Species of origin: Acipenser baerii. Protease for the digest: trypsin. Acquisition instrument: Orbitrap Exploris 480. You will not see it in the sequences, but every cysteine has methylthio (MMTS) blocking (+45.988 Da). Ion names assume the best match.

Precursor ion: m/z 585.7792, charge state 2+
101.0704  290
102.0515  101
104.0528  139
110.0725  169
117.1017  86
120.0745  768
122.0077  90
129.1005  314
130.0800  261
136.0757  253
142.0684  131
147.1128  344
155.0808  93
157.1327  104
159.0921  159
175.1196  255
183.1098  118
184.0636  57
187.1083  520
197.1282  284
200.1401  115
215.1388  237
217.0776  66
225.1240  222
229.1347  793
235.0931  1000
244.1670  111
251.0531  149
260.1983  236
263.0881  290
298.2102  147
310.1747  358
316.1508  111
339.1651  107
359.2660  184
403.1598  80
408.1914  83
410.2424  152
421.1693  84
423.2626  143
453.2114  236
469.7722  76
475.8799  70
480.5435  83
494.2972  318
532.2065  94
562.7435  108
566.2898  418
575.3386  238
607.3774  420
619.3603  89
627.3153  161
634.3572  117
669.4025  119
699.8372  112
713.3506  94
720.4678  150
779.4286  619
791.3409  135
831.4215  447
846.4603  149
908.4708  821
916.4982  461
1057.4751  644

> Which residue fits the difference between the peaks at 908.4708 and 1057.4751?
It works out to 149.0043, which fits cysteine (C) with methylthio (MMTS) blocking (residue mass 148.9969).

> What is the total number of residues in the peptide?
Its length is 10 residues.

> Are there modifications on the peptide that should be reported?
Nope.

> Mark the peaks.
147.1128 -> y1; 260.1983 -> y2; 359.2660 -> y3; 575.3386 -> y5; 779.4286 -> y7; 908.4708 -> y8; 1057.4751 -> y9; 263.0881 -> b2; 129.1005 -> y1-H2O; 235.0931 -> a2; 316.1508 -> int. SEV; 421.1693 -> int. EGFS

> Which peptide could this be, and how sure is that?
LCEGFSEVLK
Confidence in the match: confident, 99%

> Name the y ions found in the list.
y1, y2, y3, y5, y7, y8 and y9.

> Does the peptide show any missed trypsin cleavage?
No, none.

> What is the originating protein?
Coiled-coil-helix-coiled-coil-helix domain-containing protein 2 (EOD39_17294, A0A444V3S3, Acipenser ruthenus), residues 120 to 129; number of other genes with the same peptide: 1.